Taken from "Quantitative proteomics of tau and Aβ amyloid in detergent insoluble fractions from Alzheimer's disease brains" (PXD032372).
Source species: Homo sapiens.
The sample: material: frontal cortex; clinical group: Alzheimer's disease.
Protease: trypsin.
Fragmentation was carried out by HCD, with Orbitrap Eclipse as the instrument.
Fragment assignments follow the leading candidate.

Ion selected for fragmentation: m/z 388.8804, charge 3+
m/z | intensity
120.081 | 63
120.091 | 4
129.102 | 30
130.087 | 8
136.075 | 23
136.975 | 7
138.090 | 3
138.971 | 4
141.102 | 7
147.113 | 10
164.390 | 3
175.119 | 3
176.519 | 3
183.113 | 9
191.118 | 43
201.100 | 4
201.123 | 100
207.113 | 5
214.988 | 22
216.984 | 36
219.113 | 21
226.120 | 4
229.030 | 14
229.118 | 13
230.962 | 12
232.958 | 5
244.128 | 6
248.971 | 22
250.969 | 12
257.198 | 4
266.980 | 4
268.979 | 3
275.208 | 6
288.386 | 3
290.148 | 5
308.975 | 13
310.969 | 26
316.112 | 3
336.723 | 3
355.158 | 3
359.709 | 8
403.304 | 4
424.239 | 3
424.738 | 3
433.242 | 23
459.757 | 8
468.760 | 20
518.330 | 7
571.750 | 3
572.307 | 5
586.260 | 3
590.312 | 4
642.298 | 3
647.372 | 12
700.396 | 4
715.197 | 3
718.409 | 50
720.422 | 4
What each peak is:
y1+	147.11
y2+	275.21
y3+	403.30
y4+	518.33
y5+	647.37
y6+	718.41
y6++	359.71
y7++	433.24
y8++	468.76
b2+	229.12
y1-H2O+	129.10
y1-NH3+	130.09
y2-H2O+	257.20
y6-H2O+	700.40
y7-H2O++	424.24
y8-H2O++	459.76
a2+	201.12
internal AF-CO	191.12
internal AF	219.11
internal DK	244.13
internal AFA	290.15
internal AED	316.11
imm(F)	120.08
y7-H2O++ M+1	424.74
Proposed peptide: DLAFAEDKKK (confident, 99%)
Modifications: none; Chemical formula: C52H85N13O17; Calculated mass: 1163.6186 Da; Intensity explained: 62%; Cleavages seen: 8 of 9; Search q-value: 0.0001; Protein: Protein bassoon (BSN, Q9UPA5); Residues: 1277-1286; Residues the ladder does not order: D1-L2